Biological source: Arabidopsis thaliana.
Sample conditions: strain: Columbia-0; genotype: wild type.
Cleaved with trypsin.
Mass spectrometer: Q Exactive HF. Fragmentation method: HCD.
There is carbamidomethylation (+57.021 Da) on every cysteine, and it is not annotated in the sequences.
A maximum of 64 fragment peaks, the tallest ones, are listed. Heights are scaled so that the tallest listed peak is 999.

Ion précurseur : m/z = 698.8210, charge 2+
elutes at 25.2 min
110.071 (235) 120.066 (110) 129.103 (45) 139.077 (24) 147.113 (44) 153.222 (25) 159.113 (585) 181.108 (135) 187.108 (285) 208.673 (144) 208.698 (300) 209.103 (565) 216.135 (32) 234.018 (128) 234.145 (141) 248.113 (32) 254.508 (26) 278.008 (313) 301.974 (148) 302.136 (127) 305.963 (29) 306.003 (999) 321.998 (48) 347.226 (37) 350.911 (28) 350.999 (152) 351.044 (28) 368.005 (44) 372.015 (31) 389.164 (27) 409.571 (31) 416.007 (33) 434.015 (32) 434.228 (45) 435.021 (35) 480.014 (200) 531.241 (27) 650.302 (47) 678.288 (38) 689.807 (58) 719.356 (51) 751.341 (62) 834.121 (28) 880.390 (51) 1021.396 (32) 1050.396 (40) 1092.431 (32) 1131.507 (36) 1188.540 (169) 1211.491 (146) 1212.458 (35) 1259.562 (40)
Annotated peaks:
110.071 → Imm-H
129.103 → y1-H2O
147.113 → y1
181.108 → a2
209.103 → b2
216.135 → y2-H2O
234.145 → y2
248.113 → b3-H2O
347.226 → y3
678.288 → b7
689.807 → precursor-H2O^2
719.356 → y6
1050.396 → b10
1131.507 → y10
1188.540 → y11
1259.562 → y12
Match: HAGPEADQEDISK (99%)
Modified residues: none; Formula: C57H89N17O24; Error: +0.6 ppm; Matched intensity: 28%; Bonds covered: 7 of 12; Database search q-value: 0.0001; Observed mass: 1395.627 Da